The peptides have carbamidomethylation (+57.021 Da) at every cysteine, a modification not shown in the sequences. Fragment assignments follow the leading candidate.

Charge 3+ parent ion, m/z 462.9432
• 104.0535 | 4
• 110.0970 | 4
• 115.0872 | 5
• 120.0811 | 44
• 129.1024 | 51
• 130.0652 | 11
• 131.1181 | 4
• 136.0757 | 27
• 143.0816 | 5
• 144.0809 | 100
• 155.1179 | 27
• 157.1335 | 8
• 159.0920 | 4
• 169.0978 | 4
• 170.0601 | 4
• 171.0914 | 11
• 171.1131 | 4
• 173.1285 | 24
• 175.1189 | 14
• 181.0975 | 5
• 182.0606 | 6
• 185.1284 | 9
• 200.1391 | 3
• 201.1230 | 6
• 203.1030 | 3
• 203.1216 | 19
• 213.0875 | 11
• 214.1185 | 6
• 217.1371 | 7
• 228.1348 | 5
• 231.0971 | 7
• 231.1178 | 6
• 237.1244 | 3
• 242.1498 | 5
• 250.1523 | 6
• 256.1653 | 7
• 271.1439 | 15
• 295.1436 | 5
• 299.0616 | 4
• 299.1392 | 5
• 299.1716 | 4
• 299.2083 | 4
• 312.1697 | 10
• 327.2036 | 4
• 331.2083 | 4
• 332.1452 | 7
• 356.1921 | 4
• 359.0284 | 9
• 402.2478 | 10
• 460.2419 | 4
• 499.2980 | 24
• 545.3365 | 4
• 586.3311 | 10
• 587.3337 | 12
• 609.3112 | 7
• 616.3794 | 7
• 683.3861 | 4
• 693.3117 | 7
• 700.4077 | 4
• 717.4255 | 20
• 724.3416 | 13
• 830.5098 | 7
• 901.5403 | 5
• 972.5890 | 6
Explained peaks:
mz,ion
717.4255,y6+
203.1216,a2+
175.1189,y1+
616.3794,y5+
830.5098,y7+
972.5890,y9+
231.1178,b2+
901.5403,y8+
545.3365,y4+
104.0535,M immonium
700.4077,y6-NH3+
Best match: VMIAAAITALKER (prob. 0.90)
Mods: none | Calculated mass: 1385.8065 Da | Precursor error: +0.9 ppm | Bonds covered: 8 of 12 | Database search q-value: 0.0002 | Precursor neutral mass: 1385.808 Da | Order not fixed by the main ion series: V1-M2, I3-A4, L10-E12

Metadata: The sample derives from Elysia crispata. The study characterises the protein composition of mucus secreted by the photosynthetic sea slug Elysia crispata. Mucus was collected from laboratory-reared adults as three pooled samples (seven animals each) to assess sampling reproducibility and annotate mucus protein functions. Recorded for this sample: material: mucus; time: adult. Protease: trypsin. Fragmentation by HCD; spectra measured on Q Exactive.